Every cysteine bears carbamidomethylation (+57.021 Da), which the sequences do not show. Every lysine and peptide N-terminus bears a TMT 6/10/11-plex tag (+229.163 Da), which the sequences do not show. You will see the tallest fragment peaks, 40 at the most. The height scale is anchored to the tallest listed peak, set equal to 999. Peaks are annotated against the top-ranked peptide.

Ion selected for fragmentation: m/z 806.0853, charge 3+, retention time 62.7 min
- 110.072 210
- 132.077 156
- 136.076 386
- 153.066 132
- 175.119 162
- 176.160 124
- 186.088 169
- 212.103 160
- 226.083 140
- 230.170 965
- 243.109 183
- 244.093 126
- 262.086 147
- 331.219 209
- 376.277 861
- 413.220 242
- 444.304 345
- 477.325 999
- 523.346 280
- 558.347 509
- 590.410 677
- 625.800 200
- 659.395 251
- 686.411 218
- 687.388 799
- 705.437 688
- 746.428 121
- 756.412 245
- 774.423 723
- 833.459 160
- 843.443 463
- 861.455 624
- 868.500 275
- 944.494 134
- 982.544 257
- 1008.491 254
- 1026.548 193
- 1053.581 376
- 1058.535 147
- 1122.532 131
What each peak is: 376.277 (y1), 477.325 (y2), 590.410 (y3), 705.437 (y4), 868.500 (y5), 982.544 (y6), 1053.581 (y7), 331.219 (b1), 444.304 (b2), 558.347 (b3), 687.388 (b4), 774.423 (b5), 861.455 (b6), 1008.491 (b7), 1122.532 (b8), 756.412 (b5-H2O), 843.443 (b6-H2O), 944.494 (b7-CH4SO), 1058.535 (b8-CH4SO), 659.395 (a4), 746.428 (a5), 833.459 (a6), 186.088 (internal AN), 226.083 (internal NE-H2O), 243.109 (internal NQ), 244.093 (internal NE), 262.086 (internal M[+15.9949]N), 136.076 (imm Y), 230.170 (tag ion)
Best match: TINESSM[+15.9949]NQIANYDITK (99%)
Mods: oxidation on M7 | Calculated monoisotopic mass: 2415.2357 Da | Mass error: -0.7 ppm | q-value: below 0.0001 | Observed mass: 2415.234 Da

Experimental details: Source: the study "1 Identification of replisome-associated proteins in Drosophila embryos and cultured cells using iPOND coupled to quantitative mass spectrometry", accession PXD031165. Material from Drosophila melanogaster was analysed. Sample details: extract: iPOND streptavidin pull-down of EdU-labelled nascent chromatin; multiplexed conditions: EdU pulse and thymidine chase replicates. Peptides were generated by digestion with trypsin. How were the ions fragmented? By HCD.